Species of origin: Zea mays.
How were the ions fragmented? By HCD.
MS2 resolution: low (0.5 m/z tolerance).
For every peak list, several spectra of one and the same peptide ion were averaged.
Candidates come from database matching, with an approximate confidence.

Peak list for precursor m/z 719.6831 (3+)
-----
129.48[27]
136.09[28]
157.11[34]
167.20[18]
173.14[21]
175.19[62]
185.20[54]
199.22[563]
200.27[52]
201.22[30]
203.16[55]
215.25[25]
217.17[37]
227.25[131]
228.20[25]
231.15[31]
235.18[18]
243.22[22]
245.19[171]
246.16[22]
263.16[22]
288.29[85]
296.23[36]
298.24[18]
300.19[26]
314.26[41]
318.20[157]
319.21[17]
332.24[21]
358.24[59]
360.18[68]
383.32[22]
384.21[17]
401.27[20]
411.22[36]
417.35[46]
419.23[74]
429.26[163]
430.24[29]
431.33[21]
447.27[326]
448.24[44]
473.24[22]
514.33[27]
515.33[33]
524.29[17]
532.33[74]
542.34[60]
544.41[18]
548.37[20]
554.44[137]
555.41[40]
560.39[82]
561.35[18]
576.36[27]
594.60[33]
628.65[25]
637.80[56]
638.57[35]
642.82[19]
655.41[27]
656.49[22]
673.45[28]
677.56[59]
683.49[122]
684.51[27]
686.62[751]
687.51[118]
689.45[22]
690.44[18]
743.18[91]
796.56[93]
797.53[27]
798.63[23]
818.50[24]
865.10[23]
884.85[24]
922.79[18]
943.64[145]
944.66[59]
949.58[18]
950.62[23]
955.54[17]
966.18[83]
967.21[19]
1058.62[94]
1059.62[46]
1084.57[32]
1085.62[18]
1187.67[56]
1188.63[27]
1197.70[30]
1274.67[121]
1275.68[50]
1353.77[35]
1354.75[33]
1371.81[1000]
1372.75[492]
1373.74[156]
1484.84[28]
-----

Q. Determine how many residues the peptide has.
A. 18 amino acid residues.

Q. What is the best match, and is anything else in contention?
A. LISDDEIPSEDFLEHELR
Confidence: 0.99
Other possibilities: none found

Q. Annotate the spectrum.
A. 175.19: y_1, 199.22: a_2, 227.25: b_2, 288.29: y_2, 314.26: b_3, 417.35: y_3, 429.26: b_4, 430.24: b_4 iso1, 544.41: b_5, 554.44: y_4, 555.41: y_4 iso1, 594.60: y_9²⁺, 637.80: y_10²⁺, 655.41: b_6-H2O, 673.45: b_6, 683.49: y_5, 684.51: y_5 iso1, 686.62: y_11²⁺, 743.18: y_12²⁺, 796.56: y_6, 797.53: y_6 iso1, 865.10: y_14²⁺, 943.64: y_7, 944.66: y_7 iso1, 966.18: y_16²⁺, 1058.62: y_8, 1059.62: y_8 iso1, 1187.67: y_9, 1188.63: y_9 iso1, 1274.67: y_10, 1275.68: y_10 iso1, 1353.77: y_11-H2O, 1371.81: y_11, 1372.75: y_11 iso1, 1484.84: y_12

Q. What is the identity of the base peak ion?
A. m/z 1371.81 is y_11: the last 11 residues (PSEDFLEHELR), charge 1+.

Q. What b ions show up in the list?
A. b2, b3, b4, b5 and b6.

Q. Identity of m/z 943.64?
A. The ion y_7 gives the peak at m/z 943.64; it corresponds to the last 7 residues (FLEHELR), charge 1+.